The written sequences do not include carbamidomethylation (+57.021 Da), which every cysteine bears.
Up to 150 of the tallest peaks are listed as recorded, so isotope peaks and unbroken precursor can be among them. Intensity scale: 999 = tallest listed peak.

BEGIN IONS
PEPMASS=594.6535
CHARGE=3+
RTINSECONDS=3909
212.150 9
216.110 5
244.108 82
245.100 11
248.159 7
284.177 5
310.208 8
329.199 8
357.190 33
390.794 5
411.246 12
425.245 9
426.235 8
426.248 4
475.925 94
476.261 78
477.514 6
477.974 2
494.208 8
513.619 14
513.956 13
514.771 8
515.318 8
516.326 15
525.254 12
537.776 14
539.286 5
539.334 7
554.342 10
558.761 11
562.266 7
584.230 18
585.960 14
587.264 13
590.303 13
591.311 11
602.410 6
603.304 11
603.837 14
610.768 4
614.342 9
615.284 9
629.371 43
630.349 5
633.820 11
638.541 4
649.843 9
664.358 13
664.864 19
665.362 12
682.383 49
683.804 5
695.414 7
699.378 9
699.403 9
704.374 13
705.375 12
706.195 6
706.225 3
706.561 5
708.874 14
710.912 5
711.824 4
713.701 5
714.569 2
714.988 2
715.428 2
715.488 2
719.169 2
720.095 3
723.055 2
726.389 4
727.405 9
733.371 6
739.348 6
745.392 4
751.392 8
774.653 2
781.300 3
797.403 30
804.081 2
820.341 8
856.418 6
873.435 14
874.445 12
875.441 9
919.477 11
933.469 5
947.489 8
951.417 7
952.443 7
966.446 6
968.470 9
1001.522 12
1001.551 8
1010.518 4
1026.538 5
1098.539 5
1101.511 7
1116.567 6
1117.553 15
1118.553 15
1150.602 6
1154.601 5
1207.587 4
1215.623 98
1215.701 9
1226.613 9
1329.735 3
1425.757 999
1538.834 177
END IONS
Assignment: GWIPLVDKEDNPGLTK (probable)
Elemental formula: C81H128N20O25; Calculated mass: 1780.9359 Da; Error: +1.5 ppm; Cleavages seen: 10 of 15; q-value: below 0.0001; Protein: Phosphatidylcholine 1-acylhydrolase (SAMN05444388_10277, A0A1M5IGF8); Organism: Flavobacterium johnsoniae; Order not fixed by the main ion series: G1-W2, E9-D10, P12-L14, T15-K16
Fragment annotation:
1425.757,y13
1538.834,y14
1215.623,y11
475.925,y13+++
244.108,b2
476.261,y13+++ M+1
629.371,y6
357.190,b3
664.864,y12++
873.435,y8
513.619,y14+++
704.374,y13-H2O++
513.956,y14+++ M+1
665.362,y12++ M+1
1001.522,y9
874.445,y8 M+1
875.441,y8 M+2
329.199,a3
515.318,y5
248.159,y2
856.418,y8-NH3
1116.567,y10
216.110,a2
1098.539,y10-H2O
726.389,y7-H2O

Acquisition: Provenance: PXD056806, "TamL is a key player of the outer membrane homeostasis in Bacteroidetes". Species of origin: Flavobacterium johnsoniae. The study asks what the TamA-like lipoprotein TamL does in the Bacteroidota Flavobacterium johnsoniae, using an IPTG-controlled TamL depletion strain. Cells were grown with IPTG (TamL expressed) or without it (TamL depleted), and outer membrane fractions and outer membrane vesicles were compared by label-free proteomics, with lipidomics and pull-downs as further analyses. The sample: medium: CYE medium. Enzymatic digestion was performed using trypsin. Acquisition was done on timsTOF Pro.